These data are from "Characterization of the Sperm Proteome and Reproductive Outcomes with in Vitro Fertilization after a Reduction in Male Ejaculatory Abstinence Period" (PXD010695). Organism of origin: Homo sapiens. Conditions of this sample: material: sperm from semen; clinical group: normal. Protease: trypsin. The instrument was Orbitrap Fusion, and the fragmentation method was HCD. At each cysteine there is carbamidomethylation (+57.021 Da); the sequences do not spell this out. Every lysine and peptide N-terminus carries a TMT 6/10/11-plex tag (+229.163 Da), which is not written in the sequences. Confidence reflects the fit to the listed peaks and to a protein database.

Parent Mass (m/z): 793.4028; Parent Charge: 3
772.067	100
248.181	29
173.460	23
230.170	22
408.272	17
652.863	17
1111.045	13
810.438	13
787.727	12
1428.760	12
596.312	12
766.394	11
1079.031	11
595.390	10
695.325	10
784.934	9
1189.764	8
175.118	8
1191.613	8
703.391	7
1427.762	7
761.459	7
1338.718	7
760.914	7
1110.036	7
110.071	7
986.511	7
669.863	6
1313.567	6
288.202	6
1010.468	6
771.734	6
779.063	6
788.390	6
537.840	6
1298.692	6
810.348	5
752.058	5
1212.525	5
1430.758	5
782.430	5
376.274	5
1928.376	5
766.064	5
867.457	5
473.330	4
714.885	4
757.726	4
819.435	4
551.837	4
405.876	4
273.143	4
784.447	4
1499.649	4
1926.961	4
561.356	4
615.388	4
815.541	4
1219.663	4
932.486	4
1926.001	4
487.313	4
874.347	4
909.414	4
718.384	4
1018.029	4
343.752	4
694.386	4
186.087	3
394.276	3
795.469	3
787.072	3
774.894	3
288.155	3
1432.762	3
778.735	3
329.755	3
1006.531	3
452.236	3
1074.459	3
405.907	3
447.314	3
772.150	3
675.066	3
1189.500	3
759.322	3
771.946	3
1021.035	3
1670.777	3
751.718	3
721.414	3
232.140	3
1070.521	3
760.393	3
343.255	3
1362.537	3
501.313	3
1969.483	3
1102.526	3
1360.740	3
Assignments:
y_1+ 175.118
y_2+ 232.140
y_6+ 759.322
y_7+ 874.347
y_9+ 1074.459
y_10+ 1189.500
b_2++ 343.752
b_3+ 815.541
b_3++ 408.272
b_4++ 501.313
b_5++ 551.837
b_7++ 652.863
b_8++ 703.391
b_10++ 810.438
b_11++ 867.457
b_15++ 1102.526
y_4-CH4SO+ 452.236
y_6-CH4SO+ 695.325
y_7-CH4SO+ 810.348
y_8-CH4SO+ 909.414
y_9-CH4SO+ 1010.468
y_11-CH4SO+ 1212.525
y_12-CH4SO+ 1313.567
y_13-CH4SO+ 1499.649
b_8-H2O++ 694.386
precursor-CH4SO+++ 772.067
precursor-NH3+++ 787.727
imm(H) 110.071
whole tag 230.170
Peptide: KVEWTSDTVDNEHM(ox)GR - firm
Theoretical neutral mass: 2377.1738 Da | Precursor mass error: +5.4 ppm | Share of listed intensity explained: 42% | Cleavages seen: 12 of 15 | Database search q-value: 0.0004 | From protein: E3 ubiquitin-protein ligase PPP1R11 (PPP1R11, O60927) | Protein positions: 40-55